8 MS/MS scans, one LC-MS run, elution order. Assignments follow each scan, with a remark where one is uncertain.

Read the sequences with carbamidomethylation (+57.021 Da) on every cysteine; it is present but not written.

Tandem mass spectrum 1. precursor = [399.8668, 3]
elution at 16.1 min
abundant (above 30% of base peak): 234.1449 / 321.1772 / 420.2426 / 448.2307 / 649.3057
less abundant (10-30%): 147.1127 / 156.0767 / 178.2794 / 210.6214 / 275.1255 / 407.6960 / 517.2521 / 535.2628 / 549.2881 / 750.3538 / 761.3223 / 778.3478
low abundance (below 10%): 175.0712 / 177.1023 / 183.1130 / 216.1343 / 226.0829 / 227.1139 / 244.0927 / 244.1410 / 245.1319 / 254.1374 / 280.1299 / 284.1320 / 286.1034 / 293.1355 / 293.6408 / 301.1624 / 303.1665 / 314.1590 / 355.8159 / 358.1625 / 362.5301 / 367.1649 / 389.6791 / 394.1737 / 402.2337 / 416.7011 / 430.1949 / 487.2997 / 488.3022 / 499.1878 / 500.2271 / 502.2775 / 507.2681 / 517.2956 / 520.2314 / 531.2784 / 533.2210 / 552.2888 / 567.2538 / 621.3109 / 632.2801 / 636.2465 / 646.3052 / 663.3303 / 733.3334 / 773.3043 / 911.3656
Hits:
* SRGFSNEVSSK, near certain
Molecular formula: C49H80N16O19
Precursor mass error: +0.0 ppm
Cleavages seen: 9 of 10
Neutral mass: 1196.579 Da
Ions assigned: 321.1772 y3 | 420.2426 y4 | 649.3057 b6 | 448.2307 b4 | 234.1449 y2 | 778.3478 b7 | 147.1127 y1 | 535.2628 b5 | 761.3223 b7-NH3 | 517.2521 b5-H2O | 549.2881 y5 | 750.3538 a7 | 216.1343 y2-H2O | 301.1624 b3 | 531.2784 y5-H2O | 227.1139 b2-NH3 | 507.2681 a5 | 621.3109 a6 | 303.1665 y3-H2O | 430.1949 internal-SNEV | 244.1410 b2 | 284.1320 b3-NH3 | 632.2801 b6-NH3 | 663.3303 y6 | 646.3052 y6-NH3 | 402.2337 y4-H2O | 175.0712 internal-SS | 733.3334 y7-NH3 | 389.6791 b7++ | 226.0829 internal-NE-H2O | 244.0927 internal-NE

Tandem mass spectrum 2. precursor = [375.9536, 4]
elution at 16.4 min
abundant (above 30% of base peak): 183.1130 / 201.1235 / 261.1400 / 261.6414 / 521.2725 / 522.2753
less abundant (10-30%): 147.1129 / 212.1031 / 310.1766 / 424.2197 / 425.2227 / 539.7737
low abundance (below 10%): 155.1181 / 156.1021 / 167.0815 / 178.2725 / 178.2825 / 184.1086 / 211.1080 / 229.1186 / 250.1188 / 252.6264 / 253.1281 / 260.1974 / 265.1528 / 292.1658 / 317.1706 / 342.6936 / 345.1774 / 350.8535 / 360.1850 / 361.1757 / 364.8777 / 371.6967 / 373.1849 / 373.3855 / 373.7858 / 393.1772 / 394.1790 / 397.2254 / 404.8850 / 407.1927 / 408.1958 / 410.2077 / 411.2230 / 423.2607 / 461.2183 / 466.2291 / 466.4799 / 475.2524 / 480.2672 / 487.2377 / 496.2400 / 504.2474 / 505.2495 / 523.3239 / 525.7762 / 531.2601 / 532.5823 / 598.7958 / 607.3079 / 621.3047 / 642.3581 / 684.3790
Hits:
* LREERHQEYLK, very likely
Molecular formula: C65H105N21O20
Precursor mass error: +0.5 ppm
Cleavages seen: 6 of 10
Neutral mass: 1499.785 Da
Ions assigned: 539.7737 b8++ | 147.1129 y1 | 531.2601 b8-NH3++ | 411.2230 b6++ | 621.3047 b9++ | 607.3079 y9-H2O++ | 342.6936 b5++ | 475.2524 b7++ | 360.1850 b8+++ | 260.1974 y2 | 371.6967 precursor-NH3++++ | 684.3790 b5 | 317.1706 b7+++ | 423.2607 y3

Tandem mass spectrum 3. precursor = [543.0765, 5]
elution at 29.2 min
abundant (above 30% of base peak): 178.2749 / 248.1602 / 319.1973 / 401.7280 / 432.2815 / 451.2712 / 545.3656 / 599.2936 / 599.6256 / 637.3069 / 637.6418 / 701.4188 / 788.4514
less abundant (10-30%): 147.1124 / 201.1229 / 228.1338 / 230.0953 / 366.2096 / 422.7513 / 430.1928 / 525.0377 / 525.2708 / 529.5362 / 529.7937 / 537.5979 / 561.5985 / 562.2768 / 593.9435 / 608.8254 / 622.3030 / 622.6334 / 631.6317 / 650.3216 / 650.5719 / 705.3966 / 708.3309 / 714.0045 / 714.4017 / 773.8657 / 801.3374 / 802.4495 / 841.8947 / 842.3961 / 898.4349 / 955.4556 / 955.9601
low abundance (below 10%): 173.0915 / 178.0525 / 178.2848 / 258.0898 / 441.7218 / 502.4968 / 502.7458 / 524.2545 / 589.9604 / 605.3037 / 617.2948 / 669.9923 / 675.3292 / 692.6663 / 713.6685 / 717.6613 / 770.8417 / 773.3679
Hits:
* INHEGEVNRARYMPQNPCIIATK, very likely
Molecular formula: C115H187N37O35S2
Precursor mass error: +1.1 ppm
Cleavages seen: 10 of 22
Neutral mass: 2710.346 Da
Ions assigned: 401.7280 y7++ | 637.6418 b16+++ 13C | 637.3069 b16+++ | 432.2815 y4 | 545.3656 y5 | 319.1973 y3 | 599.6256 b15+++ 13C | 248.1602 y2 | 599.2936 b15+++ | 705.3966 y6 | 898.4349 b15++ | 147.1124 y1 | 802.4495 y7 | 955.9601 b16++ 13C | 228.1338 b2 | 955.4556 b16++ | 524.2545 b13+++

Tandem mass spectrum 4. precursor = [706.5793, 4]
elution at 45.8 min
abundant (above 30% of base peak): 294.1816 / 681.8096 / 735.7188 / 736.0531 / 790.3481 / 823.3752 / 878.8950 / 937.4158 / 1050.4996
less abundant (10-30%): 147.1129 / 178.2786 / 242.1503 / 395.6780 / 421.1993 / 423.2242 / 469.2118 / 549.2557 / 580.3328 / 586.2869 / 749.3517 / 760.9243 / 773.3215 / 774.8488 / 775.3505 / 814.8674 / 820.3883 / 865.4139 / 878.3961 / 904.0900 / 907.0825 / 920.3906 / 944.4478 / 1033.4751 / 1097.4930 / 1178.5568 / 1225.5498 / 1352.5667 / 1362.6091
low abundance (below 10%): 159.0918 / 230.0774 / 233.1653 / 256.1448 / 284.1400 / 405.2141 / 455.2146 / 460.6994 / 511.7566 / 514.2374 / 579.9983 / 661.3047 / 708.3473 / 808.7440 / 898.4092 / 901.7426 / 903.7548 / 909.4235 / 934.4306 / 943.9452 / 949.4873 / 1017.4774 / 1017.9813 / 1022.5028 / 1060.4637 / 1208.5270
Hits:
* NDQRFEFLQPWHQYNAYYEFK, near certain
Molecular formula: C134H175N33O36
Precursor mass error: +0.1 ppm
Cleavages seen: 19 of 20
Neutral mass: 2822.288 Da
Ions assigned: 823.3752 y12++ | 937.4158 b7 | 878.8950 y13-NH3++ | 790.3481 b6 | 1050.4996 b8 | 681.8096 y10++ | 294.1816 y2 | 878.3961 y13-H2O++ | 1097.4930 y8 | 1225.5498 y9 | 586.2869 y4 | 1362.6091 y10 | 749.3517 y5 | 920.3906 b7-NH3 | 549.2557 y8++ | 944.4478 y14++ 13C | 423.2242 y3 | 904.0900 y20+++ 13C | 820.3883 y6 | 469.2118 b7++ | 1178.5568 b9 | 147.1129 y1 | 865.4139 y19+++ | 773.3215 b6-NH3 | 814.8674 y12-NH3++ | 775.3505 y11++ 13C | 242.1503 internal-LQ | 1033.4751 b8-NH3 | 395.6780 b6++ | 774.8488 y11++ | 421.1993 internal-PWH | 934.4306 y7 | 460.6994 b7-NH3++ | 943.9452 y14++ | 1022.5028 a8 | 1017.9813 y15++ 13C | 405.2141 y3-H2O | 284.1400 internal-PW | 230.0774 b2 | 1208.5270 y9-NH3 | 256.1448 internal-PW-CO | 159.0918 imm W | 661.3047 b5 | 514.2374 b4 | 1017.4774 y15++ | 903.7548 y20+++ | 909.4235 a7

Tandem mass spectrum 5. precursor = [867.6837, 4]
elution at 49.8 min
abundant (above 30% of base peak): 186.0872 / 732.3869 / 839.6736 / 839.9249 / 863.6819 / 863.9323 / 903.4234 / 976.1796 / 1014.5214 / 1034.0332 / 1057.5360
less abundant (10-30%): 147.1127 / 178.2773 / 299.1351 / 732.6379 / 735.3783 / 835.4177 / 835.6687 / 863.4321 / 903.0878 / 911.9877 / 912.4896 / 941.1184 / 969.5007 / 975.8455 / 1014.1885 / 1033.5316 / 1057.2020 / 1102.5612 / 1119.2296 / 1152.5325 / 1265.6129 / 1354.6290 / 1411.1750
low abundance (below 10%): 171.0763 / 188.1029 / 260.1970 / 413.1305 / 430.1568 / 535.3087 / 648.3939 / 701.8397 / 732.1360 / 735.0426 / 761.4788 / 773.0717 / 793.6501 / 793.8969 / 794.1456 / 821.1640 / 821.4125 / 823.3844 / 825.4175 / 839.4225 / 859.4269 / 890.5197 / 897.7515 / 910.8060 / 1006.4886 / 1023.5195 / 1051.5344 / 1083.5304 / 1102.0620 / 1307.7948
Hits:
* [Acetyl]-AGQEDPVQREIHQDWANREYIEIITSSIK, near certain
Molecular formula: C151H235N43O51
Precursor mass error: -1.7 ppm
Cleavages seen: 16 of 28
Neutral mass: 3466.706 Da
Ions assigned: 863.9323 precursor-NH3++++ 13C2 | 863.6819 precursor-NH3++++ 13C | 1034.0332 y17++ 13C | 1014.5214 y25+++ 13C | 903.4234 b22+++ 13C | 912.4896 y15++ 13C | 975.8455 y24+++ | 911.9877 y15++ | 147.1127 y1 | 863.4321 precursor-NH3++++ | 969.5007 y16++ | 735.3783 y18+++ 13C | 1033.5316 y17++ | 1265.6129 b11 | 1152.5325 b10 | 1057.2020 y26+++ | 903.0878 b22+++ | 1014.1885 y25+++ | 299.1351 b3 | 735.0426 y18+++ | 1102.0620 y18++ | 260.1970 y2 | 823.3844 b14++ | 701.8397 b12++ | 648.3939 y6 | 535.3087 y5 | 839.4225 y28++++ | 430.1568 internal-GQED | 171.0763 b2 | 761.4788 y7 | 890.5197 y8

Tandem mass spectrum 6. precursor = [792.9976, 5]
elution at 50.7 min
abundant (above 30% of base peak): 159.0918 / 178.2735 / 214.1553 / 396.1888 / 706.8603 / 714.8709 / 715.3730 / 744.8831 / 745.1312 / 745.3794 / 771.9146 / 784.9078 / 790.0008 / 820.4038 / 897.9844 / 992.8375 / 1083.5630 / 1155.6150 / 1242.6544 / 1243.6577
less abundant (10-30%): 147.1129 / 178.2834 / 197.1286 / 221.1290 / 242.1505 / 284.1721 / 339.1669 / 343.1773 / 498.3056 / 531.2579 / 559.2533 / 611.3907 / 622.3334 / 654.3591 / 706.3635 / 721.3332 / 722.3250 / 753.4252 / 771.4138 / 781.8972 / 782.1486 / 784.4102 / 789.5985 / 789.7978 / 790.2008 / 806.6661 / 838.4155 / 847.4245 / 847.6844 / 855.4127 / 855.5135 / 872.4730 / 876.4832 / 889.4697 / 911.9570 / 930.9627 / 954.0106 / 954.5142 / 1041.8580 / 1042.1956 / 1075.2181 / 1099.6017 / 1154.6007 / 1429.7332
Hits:
* QLGGGYYVFPGASHNRFEHSLGVGYLAGCLVHALGEK, toss-up
Neutral mass: 3959.952 Da
Ions assigned: 992.8375 y28+++ | 214.1553 a2 | 790.0008 precursor-NH3^5 13C2 | 1083.5630 y10 | 396.1888 b5-NH3 | 820.4038 b8-H2O | 1042.1956 y29+++ 13C | 789.7978 precursor-NH3^5 13C | 790.2008 precursor-NH3^5 13C3 | 654.3591 y6 | 789.5985 precursor-NH3^5 | 559.2533 b6-NH3 | 1154.6007 y11 | 721.3332 b7-H2O | 838.4155 b8 | 147.1129 y1 | 339.1669 b4-NH3 | 242.1505 b2 | 1041.8580 y29+++ | 753.4252 y7

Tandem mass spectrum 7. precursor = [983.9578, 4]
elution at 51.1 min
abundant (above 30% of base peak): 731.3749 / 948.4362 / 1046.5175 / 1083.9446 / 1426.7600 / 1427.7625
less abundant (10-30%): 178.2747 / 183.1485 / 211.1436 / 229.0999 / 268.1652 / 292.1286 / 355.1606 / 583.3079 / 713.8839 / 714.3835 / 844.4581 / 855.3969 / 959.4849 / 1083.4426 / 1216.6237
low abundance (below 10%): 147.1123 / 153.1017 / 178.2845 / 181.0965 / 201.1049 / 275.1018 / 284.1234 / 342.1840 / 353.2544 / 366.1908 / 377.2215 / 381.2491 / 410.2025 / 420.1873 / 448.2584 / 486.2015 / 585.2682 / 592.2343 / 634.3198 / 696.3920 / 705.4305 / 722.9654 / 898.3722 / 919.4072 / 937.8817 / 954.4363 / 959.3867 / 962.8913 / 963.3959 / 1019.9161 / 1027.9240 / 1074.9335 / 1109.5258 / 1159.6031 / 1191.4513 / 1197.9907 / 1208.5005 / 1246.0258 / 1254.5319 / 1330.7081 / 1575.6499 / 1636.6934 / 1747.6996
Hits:
* YQQGDFGYCPRVYCENQPMLPIGLSDIPGEAMVK, very likely
Molecular formula: C173H262N44O53S4
Precursor mass error: -0.5 ppm
Cleavages seen: 16 of 33
Neutral mass: 3931.802 Da
Ions assigned: 731.3749 y7 | 1427.7625 y14 13C | 1426.7600 y14 | 1046.5175 y10 | 1083.9446 b17++ 13C | 1216.6237 y12 | 183.1485 internal-LP-CO | 268.1652 internal-PIG | 959.4849 y9 | 714.3835 y14++ 13C | 583.3079 internal-PIGLSD | 292.1286 b2 | 713.8839 y14++ | 844.4581 y8 | 1083.4426 b17++ | 229.0999 internal-PM | 355.1606 internal-PGEA | 211.1436 internal-LP | 342.1840 internal-PML | 201.1049 internal-PM-CO | 381.2491 internal-LPIG | 585.2682 internal-PGEAMV | 1159.6031 y11 | 448.2584 y4 | 486.2015 internal-PGEAM | 366.1908 y7++ | 1074.9335 b17-NH3++ | 420.1873 b3 | 284.1234 internal-PGE | 147.1123 y1 | 592.2343 b5 | 377.2215 y3 | 959.3867 b8 | 275.1018 b2-NH3 | 634.3198 y6

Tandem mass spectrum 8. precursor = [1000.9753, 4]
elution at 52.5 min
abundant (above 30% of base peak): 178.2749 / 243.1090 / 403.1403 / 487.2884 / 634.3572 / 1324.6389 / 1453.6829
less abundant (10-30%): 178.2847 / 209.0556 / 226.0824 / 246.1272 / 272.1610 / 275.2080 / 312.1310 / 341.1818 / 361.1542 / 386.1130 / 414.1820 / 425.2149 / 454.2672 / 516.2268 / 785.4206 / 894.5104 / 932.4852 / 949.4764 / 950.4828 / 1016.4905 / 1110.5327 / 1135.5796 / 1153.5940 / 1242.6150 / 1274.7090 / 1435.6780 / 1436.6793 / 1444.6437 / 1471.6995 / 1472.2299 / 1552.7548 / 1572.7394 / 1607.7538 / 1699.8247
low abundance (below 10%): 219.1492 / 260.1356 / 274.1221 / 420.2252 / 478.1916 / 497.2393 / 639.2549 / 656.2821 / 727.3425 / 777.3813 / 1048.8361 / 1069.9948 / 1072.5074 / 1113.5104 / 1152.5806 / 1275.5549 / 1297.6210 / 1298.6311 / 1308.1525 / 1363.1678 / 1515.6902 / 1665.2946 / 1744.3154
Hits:
* NQCLSAIASDAEQEPKIDPYAFVEGDEEFLFPDKK, very likely
Molecular formula: C178H266N42O61S
Precursor mass error: -0.1 ppm
Cleavages seen: 14 of 34
Neutral mass: 3999.872 Da
Ions assigned: 487.2884 y4 | 243.1090 b2 | 1453.6829 y12 | 403.1403 b3 | 1324.6389 y11 | 634.3572 y5 | 226.0824 b2-NH3 | 275.2080 y2 | 1552.7548 y13 | 1242.6150 y21++ | 361.1542 internal-CLS | 1699.8247 y14 | 894.5104 y7 | 386.1130 b3-NH3 | 246.1272 internal-CL-CO | 1607.7538 y28++ | 454.2672 internal-PKID | 341.1818 internal-PDK | 1135.5796 y9-NH3 | 1435.6780 y24++ | 272.1610 internal-LSA | 516.2268 b4 | 274.1221 internal-CL | 1298.6311 y22-NH3++ | 727.3425 y12++ | 1113.5104 b11-H2O | 656.2821 b6-H2O

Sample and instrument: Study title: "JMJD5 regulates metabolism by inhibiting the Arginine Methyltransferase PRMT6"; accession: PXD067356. The study's record names Homo sapiens and Mus musculus. Recorded for this sample: genotype: JMJD5 wild type. The peptides result from digestion with trypsin. Fragmentation was carried out by HCD, with Orbitrap Fusion Lumos as the instrument.